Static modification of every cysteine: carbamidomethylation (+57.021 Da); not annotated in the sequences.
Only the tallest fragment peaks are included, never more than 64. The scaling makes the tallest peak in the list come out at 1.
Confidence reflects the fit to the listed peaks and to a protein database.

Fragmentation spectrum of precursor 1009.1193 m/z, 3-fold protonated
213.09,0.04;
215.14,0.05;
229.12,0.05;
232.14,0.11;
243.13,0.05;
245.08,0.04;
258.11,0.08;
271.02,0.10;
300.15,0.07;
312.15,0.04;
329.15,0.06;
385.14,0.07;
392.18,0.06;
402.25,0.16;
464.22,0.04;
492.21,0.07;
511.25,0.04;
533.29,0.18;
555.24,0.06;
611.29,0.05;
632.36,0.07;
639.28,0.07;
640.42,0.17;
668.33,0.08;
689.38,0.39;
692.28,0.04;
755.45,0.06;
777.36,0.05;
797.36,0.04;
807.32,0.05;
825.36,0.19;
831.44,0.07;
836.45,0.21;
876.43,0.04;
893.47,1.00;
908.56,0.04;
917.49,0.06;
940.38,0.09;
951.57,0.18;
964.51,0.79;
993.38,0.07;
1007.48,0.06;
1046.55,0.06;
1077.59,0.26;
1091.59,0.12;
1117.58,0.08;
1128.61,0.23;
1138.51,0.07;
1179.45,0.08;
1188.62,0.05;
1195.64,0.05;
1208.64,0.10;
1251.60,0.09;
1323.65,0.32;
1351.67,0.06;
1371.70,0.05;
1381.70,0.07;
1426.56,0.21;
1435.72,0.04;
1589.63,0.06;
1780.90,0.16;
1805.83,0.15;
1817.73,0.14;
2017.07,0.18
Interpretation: AEGAYFWDADGQDYLDMLAGFGVMGLGR - 99%
PTMs: none; Formula: C136H193N33O42S2; Calculated monoisotopic mass: 3024.3422 Da; Precursor mass error: -2.0 ppm; Share of listed intensity explained: 60%; Bond coverage: 19 of 27; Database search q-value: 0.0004; Organism: Streptomyces rimosus; Order taken from the database: A1-G3, A9-D13, G25-L26, G27-R28
Annotated peaks:
internal-LD: 229.12
y2: 232.14
b3: 258.11
b4: 329.15
internal-DYL: 392.18
y4: 402.25
a5: 464.22
b5: 492.21
y5: 533.29
y6: 632.36
b6: 639.28
y7: 689.38
a7: 797.36
b7: 825.36
y8: 836.45
y9: 893.47
b8: 940.38
y10: 964.51
y11: 1077.59
y12: 1208.64
y13: 1323.65
b13: 1426.56
b14: 1589.63
b16: 1817.73

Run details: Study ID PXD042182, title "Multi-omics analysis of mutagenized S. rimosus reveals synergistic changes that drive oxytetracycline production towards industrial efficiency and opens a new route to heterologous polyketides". Sampled organism(s): Streptomyces rimosus subsp. rimosus. Glass-bead lysis in ammonium bicarbonate, trifluoroethanol, DTT/iodoacetamide, trypsin digestion, SepPak cleanup; nanoLC C18 67 min gradient on Q Exactive Plus, data-dependent top 10 HCD; MaxQuant label-free quantification. Experimental condition: material: cells. Proteins were proteolysed with trypsin. The software merged each recognised isotope cluster into one peak at charge 1.